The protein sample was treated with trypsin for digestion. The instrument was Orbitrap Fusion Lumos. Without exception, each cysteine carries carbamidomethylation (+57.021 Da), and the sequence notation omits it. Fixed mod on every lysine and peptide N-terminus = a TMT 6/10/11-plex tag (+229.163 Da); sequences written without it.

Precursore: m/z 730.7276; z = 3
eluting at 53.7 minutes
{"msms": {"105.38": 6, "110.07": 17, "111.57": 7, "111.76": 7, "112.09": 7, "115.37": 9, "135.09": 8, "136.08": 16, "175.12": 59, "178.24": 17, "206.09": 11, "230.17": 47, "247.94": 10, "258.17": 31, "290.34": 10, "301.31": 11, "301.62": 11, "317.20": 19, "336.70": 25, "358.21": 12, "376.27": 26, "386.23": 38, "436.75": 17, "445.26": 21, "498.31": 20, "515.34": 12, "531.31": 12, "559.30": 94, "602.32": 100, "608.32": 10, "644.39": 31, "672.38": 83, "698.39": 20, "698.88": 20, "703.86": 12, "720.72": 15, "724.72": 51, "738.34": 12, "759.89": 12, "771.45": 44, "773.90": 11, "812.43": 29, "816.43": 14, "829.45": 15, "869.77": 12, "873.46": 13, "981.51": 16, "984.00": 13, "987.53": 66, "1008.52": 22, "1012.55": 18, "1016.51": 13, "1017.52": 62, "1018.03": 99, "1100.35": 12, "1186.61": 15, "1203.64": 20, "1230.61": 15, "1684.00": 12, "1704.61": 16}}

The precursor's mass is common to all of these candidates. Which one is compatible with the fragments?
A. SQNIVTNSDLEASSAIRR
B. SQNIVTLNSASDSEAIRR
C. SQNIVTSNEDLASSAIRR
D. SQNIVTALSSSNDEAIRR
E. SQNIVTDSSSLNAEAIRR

SQNIVTDSSSLNAEAIRR, labeled E. The matched b and y ions number 12 for A, 13 for B, 12 for C, 13 for D and 18 for E.

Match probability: 99%
What each peak is:
m/z 602.32: y11(2+)
m/z 559.30: b3
m/z 672.38: b4
m/z 987.53: b7
m/z 175.12: y1
m/z 724.72: prec-H2O(3+)
m/z 230.17: cleaved tag
m/z 771.45: b5
m/z 644.39: y5
m/z 258.17: y4(2+)
m/z 812.43: y7-NH3
m/z 1008.52: b17(2+)
m/z 445.26: b2
m/z 698.39: y6-NH3
m/z 498.31: y4-NH3
m/z 1203.64: y11
m/z 317.20: b1
m/z 1012.55: y9-NH3
m/z 1186.61: y11-NH3
m/z 829.45: y7
m/z 1230.61: b10-H2O
m/z 816.43: y15(2+)
m/z 873.46: y16(2+)
m/z 759.89: y14(2+)
m/z 358.21: y6(2+)
m/z 531.31: a3
m/z 515.34: y4
m/z 112.09: imm R-NH3